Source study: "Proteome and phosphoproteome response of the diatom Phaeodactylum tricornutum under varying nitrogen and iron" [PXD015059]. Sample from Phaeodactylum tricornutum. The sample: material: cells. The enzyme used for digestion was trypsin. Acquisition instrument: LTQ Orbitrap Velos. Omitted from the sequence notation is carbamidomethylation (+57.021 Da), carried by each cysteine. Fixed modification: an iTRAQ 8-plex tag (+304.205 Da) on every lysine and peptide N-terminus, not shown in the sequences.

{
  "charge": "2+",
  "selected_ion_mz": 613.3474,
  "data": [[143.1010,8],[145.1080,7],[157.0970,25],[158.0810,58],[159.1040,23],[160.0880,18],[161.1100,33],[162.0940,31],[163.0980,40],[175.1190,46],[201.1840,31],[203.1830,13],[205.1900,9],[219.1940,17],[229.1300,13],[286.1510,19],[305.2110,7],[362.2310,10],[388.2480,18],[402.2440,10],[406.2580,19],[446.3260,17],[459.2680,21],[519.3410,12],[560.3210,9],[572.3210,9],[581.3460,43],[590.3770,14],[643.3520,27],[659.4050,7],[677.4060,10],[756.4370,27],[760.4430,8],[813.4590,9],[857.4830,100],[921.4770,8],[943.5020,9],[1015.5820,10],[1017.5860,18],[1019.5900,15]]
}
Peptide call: TLASM[Oxidation]VQR [99%]
PTMs: oxidation on M5; Elemental formula: C44[13C]7H92N15[15N]O16S; Theoretical neutral mass: 1224.6803 Da; Explained intensity: 30%; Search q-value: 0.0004; Protein match: Peroxisomal bifunctional enzyme (FAO1, B7GB36); Organism: Phaeodactylum tricornutum
Ion assignments:
ion	m/z
y1	175.1190
y2-NH3	286.1510
intact tag	305.2110
y3	402.2440
b1	406.2580
b2	519.3410
precursor-CH4SO++	581.3460
b3	590.3770
y6-CH4SO	643.3520
b4-H2O	659.4050
b4	677.4060
y7-CH4SO	756.4370
b5-CH4SO	760.4430